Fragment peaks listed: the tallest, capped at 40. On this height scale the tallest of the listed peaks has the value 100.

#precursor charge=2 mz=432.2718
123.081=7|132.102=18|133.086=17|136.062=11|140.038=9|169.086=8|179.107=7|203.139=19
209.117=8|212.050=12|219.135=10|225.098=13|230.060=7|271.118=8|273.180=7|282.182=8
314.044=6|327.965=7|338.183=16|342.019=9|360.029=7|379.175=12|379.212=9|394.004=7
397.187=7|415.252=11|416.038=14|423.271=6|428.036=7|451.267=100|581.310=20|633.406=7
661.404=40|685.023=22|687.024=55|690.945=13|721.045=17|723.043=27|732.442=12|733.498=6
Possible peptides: {"HSIIPLAL": 0.98}
Modified residues: none; Molecular formula: C41H70N10O10; Calculated mass: 862.5276 Da; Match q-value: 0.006; Protein's organism: Homo sapiens; Measured neutral mass: 862.529 Da; Order not shown by the fragments: H1-S2, P5-L6
Peaks accounted for: 132.10 is y1 +L; 203.14 is y2 +A; 225.10 is b2 +HS; 338.18 is b3 +I; 451.27 is b4 +I; 661.40 is b6 +PL; 732.44 is b7 +A; 633.41 is a6; 423.27 is p-H2O²⁺; 282.18 is int(PLA)

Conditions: The sample is from Homo sapiens. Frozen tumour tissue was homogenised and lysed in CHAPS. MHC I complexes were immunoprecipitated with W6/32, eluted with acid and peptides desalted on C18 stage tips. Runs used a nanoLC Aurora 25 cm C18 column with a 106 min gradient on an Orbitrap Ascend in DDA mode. Recorded for this sample: material: primary tumor tissue (colon); clinical group: gastrointestinal stromal tumor; extract: HLA class I peptides (W6/32 immunoprecipitation). The peptides under study were measured in the absence of a protease digestion step. Spectra from Orbitrap Ascend.